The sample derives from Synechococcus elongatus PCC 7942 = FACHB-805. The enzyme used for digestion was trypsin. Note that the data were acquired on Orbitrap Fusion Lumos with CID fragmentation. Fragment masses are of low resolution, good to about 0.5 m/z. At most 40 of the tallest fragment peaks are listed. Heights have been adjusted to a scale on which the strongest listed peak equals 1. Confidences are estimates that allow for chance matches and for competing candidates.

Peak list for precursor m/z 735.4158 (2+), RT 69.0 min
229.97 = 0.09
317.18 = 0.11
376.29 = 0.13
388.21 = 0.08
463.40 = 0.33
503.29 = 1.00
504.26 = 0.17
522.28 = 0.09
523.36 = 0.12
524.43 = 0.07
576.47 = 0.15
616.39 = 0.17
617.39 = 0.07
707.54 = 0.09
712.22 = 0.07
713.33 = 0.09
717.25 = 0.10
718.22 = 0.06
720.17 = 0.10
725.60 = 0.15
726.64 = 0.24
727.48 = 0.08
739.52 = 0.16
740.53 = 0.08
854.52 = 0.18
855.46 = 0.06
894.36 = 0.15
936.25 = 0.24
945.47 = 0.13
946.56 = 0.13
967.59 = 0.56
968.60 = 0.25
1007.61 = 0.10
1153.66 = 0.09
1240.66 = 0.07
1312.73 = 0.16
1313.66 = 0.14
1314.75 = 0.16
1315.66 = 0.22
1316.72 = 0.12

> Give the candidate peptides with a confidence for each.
{"(tmt)-SADIDYLSK(tmt)": "99%"}

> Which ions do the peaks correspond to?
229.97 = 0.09 ?
317.18 = 0.11 b1
376.29 = 0.13 y1
388.21 = 0.08 b2
463.40 = 0.33 y2
503.29 = 1.00 b3
504.26 = 0.17 b3 13C
522.28 = 0.09 ?
523.36 = 0.12 ?
524.43 = 0.07 ?
576.47 = 0.15 y3
616.39 = 0.17 b4
617.39 = 0.07 b4 13C
707.54 = 0.09 ?
712.22 = 0.07 ?
713.33 = 0.09 b5-H2O
717.25 = 0.10 ?
718.22 = 0.06 ?
720.17 = 0.10 ?
725.60 = 0.15 ?
726.64 = 0.24 precursor-H2O 2+
727.48 = 0.08 ?
739.52 = 0.16 y4
740.53 = 0.08 y4 13C
854.52 = 0.18 y5
855.46 = 0.06 y5 13C
894.36 = 0.15 b6
936.25 = 0.24 ?
945.47 = 0.13 ?
946.56 = 0.13 ?
967.59 = 0.56 y6
968.60 = 0.25 y6 13C
1007.61 = 0.10 b7
1153.66 = 0.09 y8
1240.66 = 0.07 ?
1312.73 = 0.16 ?
1313.66 = 0.14 ?
1314.75 = 0.16 ?
1315.66 = 0.22 ?
1316.72 = 0.12 ?

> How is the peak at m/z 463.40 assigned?
For m/z 463.40, the assignment is y2: the last 2 residues (SK), charge 1+.

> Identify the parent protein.
Phycobilisome rod-core linker polypeptide (Synpcc7942_2030, Q31LK9), residues 236 to 244.